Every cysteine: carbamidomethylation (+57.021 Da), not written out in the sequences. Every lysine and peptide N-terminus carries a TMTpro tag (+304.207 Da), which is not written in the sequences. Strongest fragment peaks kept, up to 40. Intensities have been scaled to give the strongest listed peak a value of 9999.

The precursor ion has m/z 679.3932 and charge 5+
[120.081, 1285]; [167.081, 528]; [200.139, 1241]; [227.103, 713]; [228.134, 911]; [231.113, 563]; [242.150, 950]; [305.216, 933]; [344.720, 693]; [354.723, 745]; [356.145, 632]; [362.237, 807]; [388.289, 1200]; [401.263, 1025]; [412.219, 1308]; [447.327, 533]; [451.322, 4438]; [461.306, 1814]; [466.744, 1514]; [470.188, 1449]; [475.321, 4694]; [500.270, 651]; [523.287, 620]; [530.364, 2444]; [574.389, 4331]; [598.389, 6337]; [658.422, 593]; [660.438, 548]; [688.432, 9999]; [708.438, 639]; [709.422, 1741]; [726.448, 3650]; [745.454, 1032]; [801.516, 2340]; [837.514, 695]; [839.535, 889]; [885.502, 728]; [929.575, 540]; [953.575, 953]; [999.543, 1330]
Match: GLVNLQSGAPKPEENPSLNIQFK
Probability correct: 99%
Runners-up: nothing close
Modified residues: only the fixed ones
Elemental formula: C134[13C]21H253N33[15N]6O44
Mass error: +0.3 ppm
Observed mass: 3391.930 Da
Residues the ladder does not order: S7-K11, P12-L18
Ion assignments: b4 688.432; y2 598.389; b2 475.321; y1 451.322; b3 574.389; y3 726.448; int PK 530.364; b5 801.516; y3-17 709.422; int PEEN 470.188; int PKPEEN 999.543; int NPSL 412.219; F immonium 120.081; int NL-28 200.139; y5 953.575; int LQ 242.150; cleaved tag 305.216; int NL 228.134; y4 839.535; b1 362.237; int PKPEE 885.502; int PE 227.103; b11(2+) 837.514; y3-18 708.438; int PEE 356.145; int GAPK 658.422; a4 660.438; b6 929.575; a2 447.327

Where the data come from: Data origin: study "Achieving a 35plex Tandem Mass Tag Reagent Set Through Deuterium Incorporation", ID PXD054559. The biological source of the sample is Homo sapiens. Proteolytic enzyme: trypsin. Fragmentation technique: HCD.